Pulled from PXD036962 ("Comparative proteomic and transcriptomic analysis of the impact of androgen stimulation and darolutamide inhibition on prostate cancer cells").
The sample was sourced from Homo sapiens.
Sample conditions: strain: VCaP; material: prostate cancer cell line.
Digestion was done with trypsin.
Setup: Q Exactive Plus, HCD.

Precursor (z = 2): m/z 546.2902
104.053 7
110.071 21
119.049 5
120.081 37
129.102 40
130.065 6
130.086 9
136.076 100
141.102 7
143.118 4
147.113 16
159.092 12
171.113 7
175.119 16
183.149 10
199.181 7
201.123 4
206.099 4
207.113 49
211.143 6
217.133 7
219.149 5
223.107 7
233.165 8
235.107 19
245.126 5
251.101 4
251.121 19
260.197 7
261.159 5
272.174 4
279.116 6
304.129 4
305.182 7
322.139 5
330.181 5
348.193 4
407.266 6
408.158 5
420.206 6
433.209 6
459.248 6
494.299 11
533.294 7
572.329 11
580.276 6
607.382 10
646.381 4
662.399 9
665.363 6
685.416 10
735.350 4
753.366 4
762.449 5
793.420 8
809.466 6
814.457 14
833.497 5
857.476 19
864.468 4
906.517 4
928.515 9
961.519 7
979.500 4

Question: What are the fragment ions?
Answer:
147.11  y1
260.20  y2
407.27  y3
494.30  y4
607.38  y5
857.48  y7
928.52  y8
235.11  b2
322.14  b3
129.10  y1-18
130.09  y1-17
304.13  b3-18
580.28  b5-18
207.11  a2
201.12  internal LS
223.11  internal SY-28
233.17  internal FI-28
251.10  internal SY
261.16  internal FI
330.18  internal LSF-18
348.19  internal LSF
120.08  imm F
136.08  imm Y

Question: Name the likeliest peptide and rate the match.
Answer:
#1 YASYLSFIK (near certain)
Probable co-eluting peptide: VFVHYTGWLLDGTK/3 at m/z 545.96, with y3 305.18, y4 420.21, y5 533.29, y6 646.38